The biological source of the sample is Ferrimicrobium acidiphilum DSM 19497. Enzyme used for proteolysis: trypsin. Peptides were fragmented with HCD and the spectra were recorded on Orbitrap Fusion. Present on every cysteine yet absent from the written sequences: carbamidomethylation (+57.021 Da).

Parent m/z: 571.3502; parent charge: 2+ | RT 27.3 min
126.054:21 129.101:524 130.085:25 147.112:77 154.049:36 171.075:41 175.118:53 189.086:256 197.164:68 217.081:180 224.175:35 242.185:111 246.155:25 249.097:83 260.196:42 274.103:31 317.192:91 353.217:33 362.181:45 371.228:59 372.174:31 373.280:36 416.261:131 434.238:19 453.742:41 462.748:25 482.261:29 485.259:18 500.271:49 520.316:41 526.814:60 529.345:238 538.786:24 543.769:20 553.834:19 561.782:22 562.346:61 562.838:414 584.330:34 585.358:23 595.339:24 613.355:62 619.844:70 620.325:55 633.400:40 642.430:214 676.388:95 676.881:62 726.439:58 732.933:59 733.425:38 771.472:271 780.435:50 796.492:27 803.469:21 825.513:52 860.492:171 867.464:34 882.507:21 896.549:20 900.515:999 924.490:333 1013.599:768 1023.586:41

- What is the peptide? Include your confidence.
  {"KLEELLVAAR": "very high, 99%"}

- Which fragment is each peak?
  y1 (175.12); b2-H2O (224.18); b2 (242.19); y2 (246.16); y3 (317.19); b3-H2O (353.22); b3 (371.23); internal LEE (372.17); y4 (416.26); b4-H2O (482.26); internal LEEL (485.26); b4 (500.27); y5 (529.35); precursor-H2O 2+ (562.35); precursor-NH3 2+ (562.84); a5 (585.36); b5-H2O (595.34); b5 (613.36); y6 (642.43); b6 (726.44); y7 (771.47); b7 (825.51); y8-H2O (882.51); b8 (896.55); y8 (900.52); y9 (1013.60)
Looks chimeric with: SEGSM[Oxidation]LM[Oxidation]LLK (2+, m/z 570.79): y1 (147.11); b2 (217.08); y2 (260.20); b3 (274.10); y3 (373.28); y4 (520.32); y5 (633.40); y6 (780.44); y7 (867.46); y8 (924.49)